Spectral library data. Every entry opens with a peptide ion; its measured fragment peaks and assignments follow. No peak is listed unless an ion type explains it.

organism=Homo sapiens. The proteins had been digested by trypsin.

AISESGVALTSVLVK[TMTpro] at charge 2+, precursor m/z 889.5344
157.1335 19 a2
183.1130 2 internal IS-H2O
185.1285 14 b2
187.1079 2 internal SV
189.0870 3 internal TS
199.0714 6 internal SE-H2O
201.1234 3 internal IS
215.1393 2 internal LT
217.0819 12 internal SE
226.1189 2 internal SGV-H2O
228.1343 5 internal GVA
244.1291 10 internal SGV
254.1499 6 b3-H2O
268.1658 3 internal ALT-H2O
270.1449 7 internal TSV-H2O
272.1605 6 b3
286.1034 6 internal SES-H2O
286.1759 3 internal ALT
288.1555 4 internal TSV
300.1918 3 internal SVL
304.1138 9 internal SES
305.2146 8 tag ion
315.1661 12 internal SGVA
361.1353 4 internal SESG
383.1926 5 b4-H2O
401.2034 3 b4
451.3199 100 y1
470.2246 2 b5-H2O
527.2462 5 b6-H2O
545.2566 4 b6
550.3882 55 y2
616.3302 4 a7
626.3135 8 b7-H2O
644.3253 7 b7
663.4725 53 y3
697.3485 4 b8-H2O
715.3616 4 b8
762.5407 14 y4
849.5731 21 y5
950.6201 22 y6
1063.7047 9 y7
1134.7410 10 y8
Match confidence: secure, 99%

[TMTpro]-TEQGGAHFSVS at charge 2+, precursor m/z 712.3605
110.0717 100 H immonium
120.0810 4 F immonium
181.1083 4 internal AH-CO
187.1076 1 y2-H2O
205.1181 1 y2
209.1035 2 internal AH
217.0972 1 internal FS-H2O
235.1077 2 internal FS
257.1397 5 internal HF-CO
285.1346 8 internal HF
305.2146 1 tag ion
354.1573 2 internal HFS-H2O
372.1665 2 internal HFS
406.2622 4 b1
535.3051 6 b2
576.2780 2 y5
663.3624 5 b3
720.3854 3 b4
749.4078 1 a5
759.3935 1 b5-H2O
777.4062 28 b5
820.4480 17 a6
830.4315 1 b6-H2O
831.4139 1 b6-NH3
848.4436 57 b6
957.5074 34 a7
967.4915 3 b7-H2O
985.5020 38 b7
1104.5757 6 a8
1132.5707 6 b8
1201.5929 18 b9-H2O
1219.6022 6 b9
Match confidence: secure, 99%

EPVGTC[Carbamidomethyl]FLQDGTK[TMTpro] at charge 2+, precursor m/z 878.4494
101.0713 3 Q immonium
120.0810 12 F immonium
157.0973 10 internal VG
159.0764 13 internal GT
169.1336 17 internal PV-CO
197.1286 9 internal PV
199.1079 23 a2
209.0921 30 b2-H2O
227.1027 9 b2
233.1648 5 internal FL-CO
242.1499 4 internal LQ
244.0753 3 internal TC[Carbamidomethyl]-H2O
244.0932 3 internal QD
254.1498 8 internal PVG
261.1597 4 internal FL
262.0857 12 internal TC[Carbamidomethyl]
280.1116 27 internal C[Carbamidomethyl]F-CO
301.0968 22 internal GTC[Carbamidomethyl]-H2O
305.2147 17 tag ion
308.1064 26 internal C[Carbamidomethyl]F
308.1606 18 b3-H2O
319.1071 15 internal GTC[Carbamidomethyl]
326.1715 3 b3
355.1981 7 a4
365.1820 34 b4-H2O
383.1924 3 b4
391.1439 3 internal TC[Carbamidomethyl]F-H2O
409.1540 7 internal TC[Carbamidomethyl]F
421.1887 8 internal C[Carbamidomethyl]FL
451.3200 65 y1
466.1788 6 internal GTC[Carbamidomethyl]F
515.2309 3 internal PVGTC[Carbamidomethyl]
552.3675 19 y2
591.3787 7 y3-H2O
609.3892 100 y3
626.2590 6 b6-H2O
706.4061 7 y4-H2O
724.4163 65 y4
791.3414 2 b7
834.4650 13 y5-H2O
835.4479 31 y5-NH3
852.4747 31 y5
947.5478 3 y6-H2O
965.5590 26 y6
1112.6267 13 y7
1272.6584 7 y8
Match confidence: secure, 99%

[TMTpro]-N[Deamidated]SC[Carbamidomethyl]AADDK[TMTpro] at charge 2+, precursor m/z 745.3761
303.1112 1 internal C[Carbamidomethyl]AA
305.2145 25 tag ion
420.2415 100 b1
451.3202 48 y1
479.2782 1 a2
507.2733 8 b2
566.3473 30 y2
639.3080 3 a3
667.3029 8 b3
681.3745 14 y3
710.3452 5 a4
736.3666 1 precursor-H2O++
738.3409 8 b4
752.4114 10 y4
781.3802 1 a5
809.3777 9 b5
823.4499 7 y5
924.4048 16 b6
983.4804 5 y6
1039.4336 16 b7
1052.4934 2 y7-H2O
1070.5107 29 y7
Match confidence: secure, 99%